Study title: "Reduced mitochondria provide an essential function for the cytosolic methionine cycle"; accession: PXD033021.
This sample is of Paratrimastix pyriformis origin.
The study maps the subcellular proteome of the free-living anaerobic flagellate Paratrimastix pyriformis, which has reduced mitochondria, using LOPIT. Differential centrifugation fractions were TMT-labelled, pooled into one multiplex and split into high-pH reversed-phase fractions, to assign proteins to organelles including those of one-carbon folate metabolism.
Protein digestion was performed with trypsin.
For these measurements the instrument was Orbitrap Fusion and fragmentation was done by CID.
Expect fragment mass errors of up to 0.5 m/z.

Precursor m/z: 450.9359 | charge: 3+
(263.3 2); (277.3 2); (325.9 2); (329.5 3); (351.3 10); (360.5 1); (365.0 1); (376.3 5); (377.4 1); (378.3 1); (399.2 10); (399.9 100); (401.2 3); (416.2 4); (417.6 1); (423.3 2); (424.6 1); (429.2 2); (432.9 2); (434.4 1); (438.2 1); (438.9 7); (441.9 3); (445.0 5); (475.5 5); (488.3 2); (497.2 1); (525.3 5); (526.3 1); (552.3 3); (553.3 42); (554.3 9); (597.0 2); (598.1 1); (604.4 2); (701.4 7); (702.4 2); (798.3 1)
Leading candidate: (tmt)-WHPPQ(deam)VK(tmt) (very strong, 98%)
Modifications: a TMT 6/10/11-plex tag on the N-terminus, deamidation on Q5 and a TMT 6/10/11-plex tag on K7
Error: -0.2 ppm
Share of listed intensity explained: 80%
Cleavages seen: 6 of 6
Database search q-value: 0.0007
Organism: Paratrimastix pyriformis
Observed mass: 1349.786 Da
Order not fixed by the main ion series: none
Fragment matches:
351.3: y4++
376.3: y1+
377.4: y1+ isotope
399.9: y5++
416.2: b1+
438.9: b5++
445.0: prec-H2O+++
475.5: y2+
525.3: a2+
553.3: b2+
554.3: b2+ isotope
604.4: y3+
701.4: y4+
702.4: y4+ isotope